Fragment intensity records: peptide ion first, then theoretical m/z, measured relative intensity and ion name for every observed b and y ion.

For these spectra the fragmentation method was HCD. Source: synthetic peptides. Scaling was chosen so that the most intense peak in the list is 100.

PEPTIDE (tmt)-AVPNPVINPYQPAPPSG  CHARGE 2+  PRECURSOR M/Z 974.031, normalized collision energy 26
• 260.124 5% y3
• 357.177 100% y4
• 400.276 5% b2
• 428.214 1% y5
• 525.267 25% y6
• 611.371 4% b4
• 653.325 3% y7
• 807.493 6% b6
• 913.441 3% y9
• 920.577 17% b7
• 1027.484 3% y10
• 1034.620 18% b8
• 1294.736 5% b10
• 1422.794 18% b11
• 1590.884 15% b13

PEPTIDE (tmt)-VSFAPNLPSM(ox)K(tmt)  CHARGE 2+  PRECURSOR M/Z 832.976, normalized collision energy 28
• 329.239 55% b1
• 376.276 16% y1
• 416.271 27% b2
• 516.292 6% y7^2+
• 523.311 3% y2
• 551.810 2% y8^2+
• 563.339 40% b3
• 610.343 2% y3
• 634.376 100% b4
• 707.396 38% y4
• 731.429 2% b5
• 820.480 6% y5
• 845.472 12% b6
• 934.523 2% y6
• 958.556 23% b7
• 1031.576 27% y7
• 1102.613 7% y8
• 1142.641 1% b9
• 1249.681 2% y9
• 1336.713 5% y10

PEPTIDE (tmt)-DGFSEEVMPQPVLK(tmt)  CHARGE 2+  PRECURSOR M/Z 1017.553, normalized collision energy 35
• 345.197 31% b1
• 376.276 80% y1
• 402.219 13% b2
• 489.360 50% y2
• 549.287 20% b3
• 588.428 5% y3
• 636.319 15% b4
• 685.481 100% y4
• 765.362 23% b5
• 813.540 5% y5
• 894.404 58% b6
• 910.592 75% y6
• 993.473 61% b7
• 1041.633 18% y7
• 1124.513 48% b8
• 1140.701 5% y8
• 1221.566 3% b9
• 1269.744 3% y9
• 1349.625 9% b10
• 1398.786 2% y10

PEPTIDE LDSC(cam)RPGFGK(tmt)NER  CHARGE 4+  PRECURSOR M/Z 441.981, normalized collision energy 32
• 175.119 8% y1
• 229.118 5% b2
• 378.547 1% y8^3+
• 416.746 2% y5^2+
• 430.581 2% y9^3+
• 483.924 6% y10^3+
• 490.280 2% y6^2+
• 512.935 76% y11^3+
• 518.790 2% y7^2+
• 551.277 100% y12^3+
• 567.317 26% y8^2+

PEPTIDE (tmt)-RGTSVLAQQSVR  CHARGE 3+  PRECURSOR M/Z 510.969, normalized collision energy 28
• 175.119 49% y1
• 222.150 6% b2^2+
• 272.674 4% b3^2+
• 274.187 5% y2
• 309.172 8% y5^2+
• 316.190 21% b4^2+
• 344.690 13% y6^2+
• 361.219 23% y3
• 365.724 38% b5^2+
• 401.233 8% y7^2+
• 422.266 100% b6^2+
• 457.785 78% b7^2+
• 489.278 49% y4
• 521.814 64% b8^2+
• 585.843 29% b9^2+
• 617.337 56% y5
• 629.359 40% b10^2+
• 678.893 25% b11^2+
• 688.374 82% y6
• 730.441 14% b5
• 801.458 30% y7
• 843.525 7% b6
• 914.562 6% b7

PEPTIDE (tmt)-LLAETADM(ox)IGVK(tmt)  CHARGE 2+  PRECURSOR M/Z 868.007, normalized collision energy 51
• 343.254 100% b1
• 376.276 30% y1
• 456.338 59% b2
• 475.344 8% y2
• 527.375 34% b3
• 532.366 18% y3
• 645.450 5% y4
• 656.418 28% b4
• 757.466 9% b5
• 828.503 3% b6
• 943.530 15% b7

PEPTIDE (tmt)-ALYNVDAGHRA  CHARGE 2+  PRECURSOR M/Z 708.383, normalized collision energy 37
• 246.156 5% y2
• 301.207 36% b1
• 383.215 3% y3
• 414.291 26% b2
• 440.236 16% y4
• 511.274 100% y5
• 577.355 12% b3
• 585.809 3% b9^2+
• 626.300 5% y6
• 663.859 9% b10^2+
• 691.398 15% b4
• 725.369 3% y7
• 790.466 5% b5
• 839.412 7% y8
• 905.493 39% b6
• 976.530 5% b7
• 1002.475 9% y9
• 1033.552 8% b8
• 1115.559 11% y10
• 1170.610 3% b9

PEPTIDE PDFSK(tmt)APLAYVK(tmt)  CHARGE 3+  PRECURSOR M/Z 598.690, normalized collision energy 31
• 213.087 44% b2
• 319.707 2% y3^2+
• 360.155 11% b3
• 376.276 66% y1
• 402.726 36% b5^2+
• 438.245 58% b6^2+
• 447.187 5% b4
• 460.294 22% y6^2+
• 475.344 68% y2
• 486.771 22% b7^2+
• 495.813 2% y7^2+
• 543.313 19% b8^2+
• 578.832 22% b9^2+
• 638.407 88% y3
• 660.363 7% b10^2+
• 674.442 11% y8^2+
• 709.445 100% y4
• 709.898 2% b11^2+
• 717.958 20% y9^2+
• 791.492 20% y10^2+
• 804.445 19% b5
• 822.529 27% y5
• 849.006 16% y11^2+
• 875.482 52% b6
• 919.581 92% y6
• 990.619 11% y7
• 1085.619 2% b8
• 1156.656 3% b9

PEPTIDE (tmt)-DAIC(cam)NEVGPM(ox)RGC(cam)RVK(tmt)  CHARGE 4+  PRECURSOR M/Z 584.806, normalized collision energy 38
• 316.226 5% y3^2+
• 335.538 13% y6^3+
• 345.197 36% b1
• 376.276 41% y1
• 396.242 5% y4^2+
• 416.234 83% b2
• 424.752 19% y5^2+
• 468.930 11% y10^3+
• 475.344 22% y2
• 502.803 3% y6^2+
• 529.318 100% b3
• 576.321 2% y7^2+
• 624.847 2% y8^2+
• 653.358 3% y9^2+
• 664.676 2% y15^3+
• 689.349 24% b4
• 702.892 1% y10^2+
• 803.392 19% b5
• 848.497 1% y5
• 904.450 8% y13^2+
• 932.435 23% b6
• 980.971 4% b15^2+
• 1031.503 3% b7

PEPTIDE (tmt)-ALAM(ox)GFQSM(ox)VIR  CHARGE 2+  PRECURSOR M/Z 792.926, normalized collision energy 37
• 175.119 58% y1
• 288.203 10% y2
• 301.207 100% b1
• 387.271 9% y3
• 414.291 71% b2
• 485.328 55% b3
• 534.307 4% y4
• 621.339 2% y5
• 632.364 10% b4
• 689.385 13% b5
• 749.397 2% y6
• 836.454 14% b6
• 896.466 2% y7
• 953.487 8% y8
• 964.512 8% b7
• 1051.544 4% b8
• 1171.560 1% y10

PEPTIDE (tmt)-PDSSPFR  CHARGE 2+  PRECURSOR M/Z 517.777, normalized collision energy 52
• 175.119 100% y1
• 322.187 3% y2
• 419.240 13% y3
• 442.250 43% b2
• 506.272 5% y4
• 529.282 29% b3
• 593.304 33% y5
• 616.314 29% b4

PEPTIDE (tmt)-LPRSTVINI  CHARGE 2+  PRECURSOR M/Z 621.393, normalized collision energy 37
• 132.102 13% y1
• 246.145 51% y2
• 342.224 8% b4^2+
• 343.254 69% b1
• 359.229 6% y3
• 392.748 22% b5^2+
• 442.282 46% b6^2+
• 498.824 66% b7^2+
• 555.845 100% b8^2+
• 596.408 3% b3
• 683.440 1% b4
• 784.488 5% b5
• 802.478 1% y7
• 883.556 21% b6
• 899.531 41% y8
• 996.640 14% b7
• 1110.683 5% b8

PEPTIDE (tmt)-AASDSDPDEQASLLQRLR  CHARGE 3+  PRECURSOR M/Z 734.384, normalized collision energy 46
• 175.119 57% y1
• 288.203 18% y2
• 301.207 50% b1
• 343.227 1% y5^2+
• 372.244 34% b2
• 399.769 4% y6^2+
• 443.285 4% y7^2+
• 444.304 3% y3
• 459.276 22% b3
• 478.804 3% y8^2+
• 542.833 7% y9^2+
• 572.363 3% y4
• 574.303 74% b4
• 607.354 18% y10^2+
• 661.335 17% b5
• 664.868 3% y11^2+
• 685.447 3% y5
• 713.394 17% y12^2+
• 776.362 100% b6
• 798.531 3% y6
• 885.563 4% y7
• 956.600 5% y8
• 988.442 11% b8
• 1117.485 2% b9